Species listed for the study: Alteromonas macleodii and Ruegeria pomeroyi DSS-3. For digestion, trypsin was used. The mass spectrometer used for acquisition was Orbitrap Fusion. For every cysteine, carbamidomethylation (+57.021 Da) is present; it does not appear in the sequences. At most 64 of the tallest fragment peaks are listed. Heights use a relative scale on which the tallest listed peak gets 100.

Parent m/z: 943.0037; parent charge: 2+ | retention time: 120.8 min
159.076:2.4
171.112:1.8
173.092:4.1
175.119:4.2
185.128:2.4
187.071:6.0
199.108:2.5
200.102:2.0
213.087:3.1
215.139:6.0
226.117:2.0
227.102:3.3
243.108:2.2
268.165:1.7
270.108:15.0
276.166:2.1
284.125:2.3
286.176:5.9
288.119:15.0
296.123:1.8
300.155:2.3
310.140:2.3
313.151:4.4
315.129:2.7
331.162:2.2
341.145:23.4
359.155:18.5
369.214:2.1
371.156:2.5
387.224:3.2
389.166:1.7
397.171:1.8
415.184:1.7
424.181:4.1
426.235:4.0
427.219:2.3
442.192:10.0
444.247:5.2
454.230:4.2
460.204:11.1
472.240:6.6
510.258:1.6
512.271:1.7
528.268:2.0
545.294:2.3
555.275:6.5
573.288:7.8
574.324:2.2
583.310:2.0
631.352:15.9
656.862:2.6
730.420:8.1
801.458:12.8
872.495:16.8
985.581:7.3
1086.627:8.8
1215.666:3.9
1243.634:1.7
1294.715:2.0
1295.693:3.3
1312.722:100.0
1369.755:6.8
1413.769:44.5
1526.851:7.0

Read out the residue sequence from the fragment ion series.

The precursor appears at m/z 943.0037 with charge 2+; its neutral mass is 1883.993 Da.

From a start of water plus a proton (19.018), the y ions read from the C-terminal end:
y1 175.119: +156.101 = R
y2 276.166: +101.047 = T
y(n) 631.352: +355.186 = a gap that this step does not resolve
y(n) 730.420: +99.068 = V
y(n) 801.458: +71.038 = A
y(n) 872.495: +71.037 = A
y(n) 985.581: +113.086 = L/I
y(n) 1086.627: +101.046 = T
y(n) 1215.666: +129.039 = E
y(n) 1312.722: +97.056 = P
y(n) 1413.769: +101.047 = T
y(n) 1526.851: +113.082 = L/I
Difference between MH+ and the last y ion: 358.15 = a gap that this step does not resolve

b ions in order from the N-terminus, measured from a proton (1.007):
b(n) 187.071: +186.064 = a gap, perhaps W, or A + D, or E + G
b(n) 288.119: +101.048 = T
b(n) 359.155: +71.036 = A
b(n) 472.240: +113.085 = L/I
b(n) 573.288: +101.048 = T

Result: [186.064]TALTPETLAAV[355.186]TR, incomplete where a mass is shown. Mass does not tell L from I, so L stands for either.

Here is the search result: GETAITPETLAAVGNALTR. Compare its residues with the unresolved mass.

Gap 186.064 -> GE (186.064)
Gap 355.186 -> GNAL (355.186)
The whole peptide comes to 1883.995 Da, against 1883.993 measured.

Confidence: confident
Peak identities: y13 at 1312.722; y14 at 1413.769; b4-H2O at 341.145; b4 at 359.155; y9 at 872.495; y6 at 631.352; b3-H2O at 270.108; b3 at 288.119; y8 at 801.458; y11 at 1086.627; y7 at 730.420; b6 at 573.288; y10 at 985.581; y15 at 1526.851; b5 at 472.240; b6-H2O at 555.275; b2 at 187.071; internal-IT at 215.139; internal-TAI at 286.176; a5 at 444.247; b5-H2O at 454.230; y1 at 175.119; internal-TA at 173.092; y12 at 1215.666; internal-PE at 227.102; y13-NH3 at 1295.693; internal-TAIT at 387.224; y13++ at 656.862; internal-TP at 199.108; internal-AI at 185.128; a2 at 159.076; a6 at 545.294; a4 at 331.162; internal-GNA at 243.108; y2 at 276.166; y13-H2O at 1294.715; internal-PETLAA at 583.310; internal-AV at 171.112; internal-TAI-H2O at 268.165; internal-PETLA at 512.271